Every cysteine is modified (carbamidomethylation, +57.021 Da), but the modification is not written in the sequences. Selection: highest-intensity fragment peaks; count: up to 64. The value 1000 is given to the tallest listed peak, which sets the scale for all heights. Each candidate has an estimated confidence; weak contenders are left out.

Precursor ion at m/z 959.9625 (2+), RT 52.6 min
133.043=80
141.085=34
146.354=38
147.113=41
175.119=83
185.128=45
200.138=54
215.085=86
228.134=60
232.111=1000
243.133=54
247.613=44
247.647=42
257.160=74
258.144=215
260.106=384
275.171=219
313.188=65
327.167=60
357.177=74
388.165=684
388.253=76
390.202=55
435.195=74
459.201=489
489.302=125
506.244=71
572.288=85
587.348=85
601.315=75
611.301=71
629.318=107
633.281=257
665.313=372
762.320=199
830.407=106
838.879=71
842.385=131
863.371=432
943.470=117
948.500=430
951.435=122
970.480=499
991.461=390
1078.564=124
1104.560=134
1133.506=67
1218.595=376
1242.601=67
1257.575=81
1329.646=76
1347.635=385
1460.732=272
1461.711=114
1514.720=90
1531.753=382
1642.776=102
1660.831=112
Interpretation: CVQALENIKTENEDQK (99%)
PTMs: only the fixed ones; Calculated monoisotopic mass: 1917.9102 Da; Intensity explained: 72%; Bond coverage: 13 of 15; Protein: Heat shock protein 60 (MEDL_10529, A0A8S3QF81); Protein positions: 470-485; Protein's organism: Mytilus edulis; Neutral mass: 1917.910 Da
Explained peaks: 133.043 (a1), 147.113 (y1), 185.128 (internal AL), 200.138 (internal VQ-CO), 228.134 (internal VQ), 232.111 (a2), 243.133 (internal LE), 257.160 (y2-H2O), 258.144 (y2-NH3), 260.106 (b2), 275.171 (y2), 313.188 (internal QAL), 357.177 (internal LEN), 388.165 (b3), 390.202 (y3), 459.201 (b4), 572.288 (b5), 633.281 (y5), 665.313 (y11-H2O^2), 762.320 (y6), 830.407 (y14^2), 863.371 (y7), 951.435 (prec-NH3^2), 991.461 (y8), 1104.560 (y9), 1218.595 (y10), 1329.646 (y11-H2O), 1347.635 (y11), 1460.732 (y12), 1514.720 (y13-NH3), 1531.753 (y13), 1642.776 (y14-NH3)

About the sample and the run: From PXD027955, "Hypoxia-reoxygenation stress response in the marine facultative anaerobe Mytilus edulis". The sample was obtained from Mytilus edulis. Sample details: material: digestive gland mitochondria; extract: phosphoprotein enrichment; treatment: hypoxia-reoxygenation (10 min anoxia, 15 min reoxygenation). Digestion was done with trypsin. Instrument used: Q Exactive.